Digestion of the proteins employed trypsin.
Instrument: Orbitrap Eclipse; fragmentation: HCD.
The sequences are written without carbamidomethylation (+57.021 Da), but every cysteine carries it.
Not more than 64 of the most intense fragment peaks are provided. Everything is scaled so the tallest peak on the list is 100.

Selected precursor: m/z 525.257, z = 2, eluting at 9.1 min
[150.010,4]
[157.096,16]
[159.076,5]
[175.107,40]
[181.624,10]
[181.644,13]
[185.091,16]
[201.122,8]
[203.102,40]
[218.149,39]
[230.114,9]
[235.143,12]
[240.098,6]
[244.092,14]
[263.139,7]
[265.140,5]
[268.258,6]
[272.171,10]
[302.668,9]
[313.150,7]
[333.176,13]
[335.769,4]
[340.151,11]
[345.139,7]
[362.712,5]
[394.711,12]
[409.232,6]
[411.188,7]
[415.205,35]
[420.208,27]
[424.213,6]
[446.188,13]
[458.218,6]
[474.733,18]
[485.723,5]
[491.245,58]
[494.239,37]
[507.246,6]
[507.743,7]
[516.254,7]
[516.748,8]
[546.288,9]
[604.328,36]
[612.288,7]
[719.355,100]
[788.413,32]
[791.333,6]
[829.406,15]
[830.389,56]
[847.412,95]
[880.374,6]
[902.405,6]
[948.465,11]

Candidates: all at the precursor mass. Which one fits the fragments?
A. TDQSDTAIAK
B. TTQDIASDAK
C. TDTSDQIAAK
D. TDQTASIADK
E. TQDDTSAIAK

B, sequence TTQDIASDAK. The matched b and y ions number 4 for A, 13 for B, 3 for C, 7 for D and 5 for E.

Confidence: very high, 99%
Matched peaks: y7 (719.36) | y8 (847.41) | y5 (491.25) | y8-NH3 (830.39) | a2 (175.11) | b2 (203.10) | y2 (218.15) | y6 (604.33) | y8-H2O++ (415.21) | y4 (420.21) | y9++ (474.73) | b2-H2O (185.09) | y8-H2O (829.41) | int QD (244.09) | y3 (333.18) | b4 (446.19) | y9 (948.47) | y6++ (302.67) | int TQ (230.11) | y2-NH3 (201.12) | p-NH3++ (516.75) | p-H2O++ (516.25) | int TQD (345.14) | b3-H2O (313.15) | y8++ (424.21) | int AS (159.08)